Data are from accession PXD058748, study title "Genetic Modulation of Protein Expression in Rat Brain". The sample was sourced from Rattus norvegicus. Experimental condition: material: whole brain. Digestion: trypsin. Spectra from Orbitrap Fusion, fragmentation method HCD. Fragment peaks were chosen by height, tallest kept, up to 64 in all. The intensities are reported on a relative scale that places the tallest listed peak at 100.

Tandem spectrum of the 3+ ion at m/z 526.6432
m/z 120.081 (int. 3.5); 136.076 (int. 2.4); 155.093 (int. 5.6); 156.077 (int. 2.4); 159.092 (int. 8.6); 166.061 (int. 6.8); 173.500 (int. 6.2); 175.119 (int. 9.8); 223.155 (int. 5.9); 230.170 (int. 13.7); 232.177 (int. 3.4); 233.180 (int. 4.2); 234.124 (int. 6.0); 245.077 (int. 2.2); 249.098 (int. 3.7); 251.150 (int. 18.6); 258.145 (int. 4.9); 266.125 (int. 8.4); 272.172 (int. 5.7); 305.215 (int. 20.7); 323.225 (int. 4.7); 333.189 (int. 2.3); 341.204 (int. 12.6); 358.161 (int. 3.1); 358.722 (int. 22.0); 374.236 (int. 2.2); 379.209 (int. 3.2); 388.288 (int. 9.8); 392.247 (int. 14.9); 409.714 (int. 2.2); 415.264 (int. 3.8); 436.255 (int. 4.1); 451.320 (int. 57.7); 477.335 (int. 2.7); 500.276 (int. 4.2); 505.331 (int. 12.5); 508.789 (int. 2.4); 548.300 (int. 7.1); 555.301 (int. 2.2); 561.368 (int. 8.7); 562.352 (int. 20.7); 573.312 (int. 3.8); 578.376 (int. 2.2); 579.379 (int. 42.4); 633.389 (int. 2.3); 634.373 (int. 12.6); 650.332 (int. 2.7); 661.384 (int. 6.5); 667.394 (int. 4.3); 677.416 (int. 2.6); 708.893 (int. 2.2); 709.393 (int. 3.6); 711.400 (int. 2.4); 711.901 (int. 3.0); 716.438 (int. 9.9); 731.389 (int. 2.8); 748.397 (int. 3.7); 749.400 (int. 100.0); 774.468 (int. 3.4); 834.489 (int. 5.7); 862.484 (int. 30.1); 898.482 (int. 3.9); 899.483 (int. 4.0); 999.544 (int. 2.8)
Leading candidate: (tmtpro)-SLEDLHQK(tmtpro)
P(correct): 99%
Other contenders: none
PTMs: a TMTpro tag on the N-terminus and a TMTpro tag on K8; Bonds covered: 7 of 7; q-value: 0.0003; Source protein: Unconventional myosin-IXa (Myo9a, Q9Z1N3); Residues: 1259-1266; Order not shown by the fragments: none
Marked peaks: 223.155 LH-CO internal | 245.077 ED internal | 251.150 LH internal | 266.125 HQ internal | 305.215 tag ion | 358.161 LED internal | 358.722 y3++ | 379.209 LHQ internal | 392.247 b1 | 415.264 y4++ | 451.320 y1 | 477.335 a2 | 500.276 b6++ | 505.331 b2 | 555.301 b7-H2O++ | 561.368 y2-H2O | 562.352 y2-NH3 | 579.379 y2 | 634.373 b3 | 716.438 y3 | 731.389 b4-H2O | 749.400 b4 | 834.489 a5 | 862.484 b5 | 999.544 b6